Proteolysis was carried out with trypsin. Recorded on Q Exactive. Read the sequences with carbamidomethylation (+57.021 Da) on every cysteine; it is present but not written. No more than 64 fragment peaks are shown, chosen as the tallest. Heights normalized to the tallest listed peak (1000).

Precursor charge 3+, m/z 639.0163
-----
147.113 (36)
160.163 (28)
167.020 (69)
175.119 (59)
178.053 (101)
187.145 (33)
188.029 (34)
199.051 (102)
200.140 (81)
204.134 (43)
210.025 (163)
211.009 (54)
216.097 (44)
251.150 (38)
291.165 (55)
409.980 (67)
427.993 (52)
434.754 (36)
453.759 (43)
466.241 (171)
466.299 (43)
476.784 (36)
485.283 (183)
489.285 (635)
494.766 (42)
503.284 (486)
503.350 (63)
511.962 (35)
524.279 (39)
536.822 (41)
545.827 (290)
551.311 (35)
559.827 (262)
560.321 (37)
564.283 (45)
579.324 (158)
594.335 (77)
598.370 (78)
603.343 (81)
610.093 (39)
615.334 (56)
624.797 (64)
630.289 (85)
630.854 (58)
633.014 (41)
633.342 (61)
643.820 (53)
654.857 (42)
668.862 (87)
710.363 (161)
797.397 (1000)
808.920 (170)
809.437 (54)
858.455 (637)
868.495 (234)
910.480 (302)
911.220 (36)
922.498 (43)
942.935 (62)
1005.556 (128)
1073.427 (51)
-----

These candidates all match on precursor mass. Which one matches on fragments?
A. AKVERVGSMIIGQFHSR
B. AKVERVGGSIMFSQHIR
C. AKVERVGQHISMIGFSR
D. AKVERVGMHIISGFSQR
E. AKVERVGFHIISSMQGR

Answer: C

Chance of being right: 99%
Annotation: 175.119 y1; 200.140 b2; 251.150 internal HI; 434.754 b8(2+); 466.241 y4; 494.766 b9-NH3(2+); 503.284 b9(2+); 524.279 y9(2+); 551.311 b10-NH3(2+); 559.827 b10(2+); 579.324 y5; 594.335 b11-H2O(2+); 603.343 b11(2+); 615.334 y16(3+); 633.014 p-H2O(3+); 633.342 p-NH3(3+); 668.862 b12(2+); 710.363 y6; 797.397 y7; 808.920 y14(2+); 858.455 y15(2+); 868.495 b8; 910.480 y8; 922.498 y16(2+); 1005.556 b9